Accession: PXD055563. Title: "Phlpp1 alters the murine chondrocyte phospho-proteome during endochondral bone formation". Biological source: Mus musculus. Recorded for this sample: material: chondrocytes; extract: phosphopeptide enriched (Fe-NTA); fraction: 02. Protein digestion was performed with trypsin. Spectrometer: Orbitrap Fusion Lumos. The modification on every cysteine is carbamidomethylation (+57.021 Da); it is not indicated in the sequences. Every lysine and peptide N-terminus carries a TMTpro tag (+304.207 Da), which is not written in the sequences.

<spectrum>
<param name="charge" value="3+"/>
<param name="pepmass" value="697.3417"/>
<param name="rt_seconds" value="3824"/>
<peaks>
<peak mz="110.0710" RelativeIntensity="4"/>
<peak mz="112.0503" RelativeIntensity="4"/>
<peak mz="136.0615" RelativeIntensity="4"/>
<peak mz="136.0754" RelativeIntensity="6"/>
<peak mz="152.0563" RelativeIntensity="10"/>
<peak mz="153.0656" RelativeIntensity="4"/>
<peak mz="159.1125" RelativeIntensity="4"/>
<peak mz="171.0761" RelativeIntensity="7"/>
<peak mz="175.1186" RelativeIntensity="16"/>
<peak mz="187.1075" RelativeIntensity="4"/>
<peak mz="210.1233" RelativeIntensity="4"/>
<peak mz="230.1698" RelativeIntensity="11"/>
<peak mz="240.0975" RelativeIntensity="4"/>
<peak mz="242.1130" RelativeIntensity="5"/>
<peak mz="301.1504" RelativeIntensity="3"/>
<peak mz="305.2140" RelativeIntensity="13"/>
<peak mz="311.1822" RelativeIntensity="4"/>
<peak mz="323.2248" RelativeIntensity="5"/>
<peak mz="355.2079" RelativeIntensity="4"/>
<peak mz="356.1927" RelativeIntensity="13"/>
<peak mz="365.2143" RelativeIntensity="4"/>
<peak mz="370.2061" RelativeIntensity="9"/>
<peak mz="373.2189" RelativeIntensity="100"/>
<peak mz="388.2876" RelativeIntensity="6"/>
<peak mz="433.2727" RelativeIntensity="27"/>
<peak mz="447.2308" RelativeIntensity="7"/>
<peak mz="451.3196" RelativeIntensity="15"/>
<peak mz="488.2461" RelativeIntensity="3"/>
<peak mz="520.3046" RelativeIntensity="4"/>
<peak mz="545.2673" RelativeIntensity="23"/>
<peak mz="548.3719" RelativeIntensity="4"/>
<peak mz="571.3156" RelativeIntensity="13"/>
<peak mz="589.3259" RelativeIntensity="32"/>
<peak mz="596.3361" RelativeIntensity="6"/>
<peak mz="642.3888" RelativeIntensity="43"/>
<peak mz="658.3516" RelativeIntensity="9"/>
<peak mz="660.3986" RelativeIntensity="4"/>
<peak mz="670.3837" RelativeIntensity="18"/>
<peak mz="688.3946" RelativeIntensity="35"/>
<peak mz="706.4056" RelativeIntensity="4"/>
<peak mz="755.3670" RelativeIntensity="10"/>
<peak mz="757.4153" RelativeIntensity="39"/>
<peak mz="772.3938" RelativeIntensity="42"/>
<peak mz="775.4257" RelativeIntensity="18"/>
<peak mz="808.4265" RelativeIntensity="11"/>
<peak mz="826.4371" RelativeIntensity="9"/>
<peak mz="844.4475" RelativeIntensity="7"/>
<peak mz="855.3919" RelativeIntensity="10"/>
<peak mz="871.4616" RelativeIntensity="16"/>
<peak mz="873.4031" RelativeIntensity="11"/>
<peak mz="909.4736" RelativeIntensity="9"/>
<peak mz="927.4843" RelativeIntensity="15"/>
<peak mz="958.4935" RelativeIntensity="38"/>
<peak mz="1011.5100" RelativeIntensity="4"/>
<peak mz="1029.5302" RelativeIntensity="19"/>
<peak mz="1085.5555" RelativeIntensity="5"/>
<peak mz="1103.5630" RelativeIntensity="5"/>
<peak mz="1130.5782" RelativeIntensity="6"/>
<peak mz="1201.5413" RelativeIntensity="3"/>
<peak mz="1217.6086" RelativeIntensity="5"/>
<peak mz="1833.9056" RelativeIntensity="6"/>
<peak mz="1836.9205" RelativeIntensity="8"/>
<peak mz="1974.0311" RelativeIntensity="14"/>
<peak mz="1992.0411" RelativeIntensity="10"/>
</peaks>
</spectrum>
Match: QSS[+79.9663]VSSTASVNLGDPTR
Chance of being right: 80%
Close rivals: QSSVS[+79.9663]STASVNLGDPTR [15%]
Source protein: Erbin (Erbin, Q80TH2)
Protein positions: 1075-1091
Observed mass: 2089.003 Da
Explained peaks for the first candidate: y1 = 175.1186, y3 = 373.2189, y4 = 488.2461, y5 = 545.2673, y6 = 658.3516, y7 = 772.3938, y8 = 871.4616, y9 = 958.4935, y10 = 1029.5302, y11 = 1130.5782, y12 = 1217.6086, b1 = 433.2727, b2 = 520.3046, b5 = 873.4031, y3-18 = 355.2079, y3-17 = 356.1927, y7-17 = 755.3670, b3-98 = 589.3259, b4-98 = 688.3946, b5-98 = 775.4257, b5-18 = 855.3919, b9-18 = 1201.5413, int. VS-28 = 159.1125, int. VS = 187.1075, int. SVN = 301.1504, whole tag = 305.2140